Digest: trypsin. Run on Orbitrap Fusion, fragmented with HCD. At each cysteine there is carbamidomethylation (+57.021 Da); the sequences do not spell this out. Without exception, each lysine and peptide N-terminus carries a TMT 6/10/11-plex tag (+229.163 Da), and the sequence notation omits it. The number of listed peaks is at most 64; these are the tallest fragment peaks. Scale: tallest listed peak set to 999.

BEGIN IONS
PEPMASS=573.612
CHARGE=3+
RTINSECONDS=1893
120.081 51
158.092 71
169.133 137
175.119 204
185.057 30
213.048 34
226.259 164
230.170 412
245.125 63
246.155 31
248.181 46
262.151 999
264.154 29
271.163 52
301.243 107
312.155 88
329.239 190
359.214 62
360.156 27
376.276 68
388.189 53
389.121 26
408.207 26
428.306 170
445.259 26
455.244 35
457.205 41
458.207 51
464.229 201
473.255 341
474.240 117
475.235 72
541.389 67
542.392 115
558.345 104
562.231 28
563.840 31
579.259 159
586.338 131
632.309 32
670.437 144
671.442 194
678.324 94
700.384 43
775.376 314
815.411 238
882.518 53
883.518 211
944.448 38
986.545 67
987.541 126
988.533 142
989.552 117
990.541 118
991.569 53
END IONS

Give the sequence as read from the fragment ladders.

Precursor at m/z 573.612 and 3+, hence neutral mass 1717.814 Da.

y series, reading in from the C-terminus, initial value water plus a proton (19.018):
y1 175.119: +156.101 = R
y2 246.155: +71.036 = A
y4 464.229: +218.074 = possibly A + M(+15.99), or M + S (order not shown)
y5 579.259: +115.030 = D
y6 678.324: +99.065 = V
y7 775.376: +97.052 = P
Step from the final y ion to the whole peptide (MH+): 943.45 = an open gap

In the b series, reading runs from the N-terminus and begins at a proton (1.007):
b1 359.214: +358.207 = E with the terminal +229.16
b2 473.255: +114.041 = N
b3 586.338: +113.083 = L/I
b4 700.384: +114.046 = N
b5 815.411: +115.027 = D
b6 944.448: +129.037 = E

So far the sequence reads ENLNDEPVD(218.074 Da)AR, with masses in place of the unread parts. L = Leu or Ile.

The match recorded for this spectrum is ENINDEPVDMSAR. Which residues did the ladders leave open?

MS weighs 218.073, for the gap of 218.074.
Calculated mass 1717.814 Da; observed 1717.814 Da.

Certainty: 99%
Fragment ions: 158.092 -> y1-NH3; 175.119 -> y1; 230.170 -> intact tag; 246.155 -> y2; 312.155 -> int. PVD; 359.214 -> b1; 388.189 -> y7^2; 445.259 -> a2; 455.244 -> b2-H2O; 457.205 -> int. NIND; 464.229 -> y4; 473.255 -> b2; 558.345 -> a3; 562.231 -> y5-NH3; 579.259 -> y5; 586.338 -> b3; 678.324 -> y6; 700.384 -> b4; 775.376 -> y7; 815.411 -> b5; 944.448 -> b6